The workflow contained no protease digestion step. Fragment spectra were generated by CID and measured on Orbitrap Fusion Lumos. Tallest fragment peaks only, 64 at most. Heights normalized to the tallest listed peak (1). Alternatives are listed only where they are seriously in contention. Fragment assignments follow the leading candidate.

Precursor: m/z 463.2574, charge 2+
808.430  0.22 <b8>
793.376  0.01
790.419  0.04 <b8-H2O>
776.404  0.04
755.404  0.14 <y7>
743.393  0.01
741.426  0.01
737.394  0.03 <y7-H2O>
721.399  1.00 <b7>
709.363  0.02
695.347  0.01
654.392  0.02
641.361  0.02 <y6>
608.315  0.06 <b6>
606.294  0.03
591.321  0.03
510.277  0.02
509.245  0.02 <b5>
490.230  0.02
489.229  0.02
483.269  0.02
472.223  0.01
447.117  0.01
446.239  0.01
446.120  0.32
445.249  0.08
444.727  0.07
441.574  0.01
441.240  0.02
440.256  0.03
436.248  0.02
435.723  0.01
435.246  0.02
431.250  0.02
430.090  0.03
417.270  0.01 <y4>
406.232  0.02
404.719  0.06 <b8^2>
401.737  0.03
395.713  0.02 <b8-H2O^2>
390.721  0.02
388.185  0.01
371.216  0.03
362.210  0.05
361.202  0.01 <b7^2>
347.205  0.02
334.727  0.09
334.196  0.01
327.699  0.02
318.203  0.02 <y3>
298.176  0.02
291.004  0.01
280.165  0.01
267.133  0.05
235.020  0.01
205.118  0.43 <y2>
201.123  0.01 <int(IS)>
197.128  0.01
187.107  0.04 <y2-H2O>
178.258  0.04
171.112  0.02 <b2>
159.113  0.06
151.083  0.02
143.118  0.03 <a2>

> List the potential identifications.
* AVNSHVISV [0.99]

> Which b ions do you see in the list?
b2, b5, b6, b7 and b8.

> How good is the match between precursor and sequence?
The error is -2.8 ppm relative to the theoretical m/z of 463.2587.

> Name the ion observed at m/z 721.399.
m/z: 721.399 | Ion: b7 | Description: the first 7 residues (AVNSHVI), charge 1+

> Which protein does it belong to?
Adhesion G protein-coupled receptor L2 (ADGRL2, O95490), residues 748 to 756.